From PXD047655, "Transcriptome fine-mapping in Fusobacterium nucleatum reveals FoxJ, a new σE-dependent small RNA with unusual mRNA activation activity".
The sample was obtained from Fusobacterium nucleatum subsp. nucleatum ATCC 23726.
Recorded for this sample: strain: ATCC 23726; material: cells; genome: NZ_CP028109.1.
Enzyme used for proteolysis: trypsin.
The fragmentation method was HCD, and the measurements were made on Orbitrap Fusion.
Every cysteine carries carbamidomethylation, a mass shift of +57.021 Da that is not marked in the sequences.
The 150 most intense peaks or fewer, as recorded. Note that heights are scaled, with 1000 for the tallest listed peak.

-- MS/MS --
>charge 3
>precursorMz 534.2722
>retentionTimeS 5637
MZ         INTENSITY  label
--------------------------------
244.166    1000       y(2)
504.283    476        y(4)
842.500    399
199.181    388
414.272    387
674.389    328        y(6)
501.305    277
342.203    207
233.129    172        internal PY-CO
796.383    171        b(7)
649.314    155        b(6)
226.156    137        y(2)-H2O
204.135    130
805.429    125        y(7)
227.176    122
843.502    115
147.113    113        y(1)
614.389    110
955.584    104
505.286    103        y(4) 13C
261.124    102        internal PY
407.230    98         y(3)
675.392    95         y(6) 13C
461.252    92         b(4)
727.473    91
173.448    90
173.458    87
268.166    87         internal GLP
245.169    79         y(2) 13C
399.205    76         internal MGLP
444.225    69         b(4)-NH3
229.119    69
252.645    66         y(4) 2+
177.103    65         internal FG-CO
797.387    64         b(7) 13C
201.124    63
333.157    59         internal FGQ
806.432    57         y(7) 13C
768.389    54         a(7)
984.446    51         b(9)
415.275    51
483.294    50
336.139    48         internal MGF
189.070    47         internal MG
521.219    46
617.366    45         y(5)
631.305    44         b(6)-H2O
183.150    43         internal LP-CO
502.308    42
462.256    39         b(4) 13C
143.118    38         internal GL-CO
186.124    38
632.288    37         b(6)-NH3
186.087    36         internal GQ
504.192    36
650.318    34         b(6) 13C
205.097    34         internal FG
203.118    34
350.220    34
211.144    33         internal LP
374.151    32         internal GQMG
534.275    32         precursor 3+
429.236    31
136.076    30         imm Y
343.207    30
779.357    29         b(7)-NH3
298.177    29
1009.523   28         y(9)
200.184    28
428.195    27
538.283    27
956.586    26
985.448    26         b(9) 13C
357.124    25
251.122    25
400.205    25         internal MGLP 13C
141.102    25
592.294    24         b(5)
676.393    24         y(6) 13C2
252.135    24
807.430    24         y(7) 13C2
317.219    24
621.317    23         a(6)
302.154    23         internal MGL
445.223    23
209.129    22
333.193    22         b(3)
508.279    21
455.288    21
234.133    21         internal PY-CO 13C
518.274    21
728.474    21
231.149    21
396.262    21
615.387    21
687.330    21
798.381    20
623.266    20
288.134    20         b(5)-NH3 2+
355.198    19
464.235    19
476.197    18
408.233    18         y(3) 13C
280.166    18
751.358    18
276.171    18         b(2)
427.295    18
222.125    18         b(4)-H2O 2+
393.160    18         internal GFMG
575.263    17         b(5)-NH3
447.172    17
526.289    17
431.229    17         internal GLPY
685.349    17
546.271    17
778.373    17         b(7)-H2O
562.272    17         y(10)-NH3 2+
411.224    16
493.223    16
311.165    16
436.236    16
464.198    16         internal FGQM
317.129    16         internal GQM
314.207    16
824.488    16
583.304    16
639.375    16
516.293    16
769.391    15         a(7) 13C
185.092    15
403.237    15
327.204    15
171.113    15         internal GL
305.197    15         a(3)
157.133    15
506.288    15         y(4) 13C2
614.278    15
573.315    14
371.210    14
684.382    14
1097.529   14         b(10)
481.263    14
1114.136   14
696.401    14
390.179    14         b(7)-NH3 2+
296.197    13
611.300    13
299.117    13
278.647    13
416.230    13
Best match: KFGQMGFMGLPYPK
Probability: 99%
Formula: C76H113N17O17S2
Calculated monoisotopic mass: 1599.7942 Da
Mass error: +0.4 ppm
Share of listed intensity explained: 55%
Bond coverage: 12 of 13
Source protein: Rubredoxin (bcd, D5RDA0)
Likely co-fragmented peptide: ILDLISPIGK, 2+, precursor 534.84. Ions: y(2) 204.135, b(2) 227.176, y(3) 317.219, b(3) 342.203, y(4) 414.272, b(4) 455.288, y(5) 501.305, y(6) 614.389, y(7) 727.473, y(8) 842.500, y(9) 955.584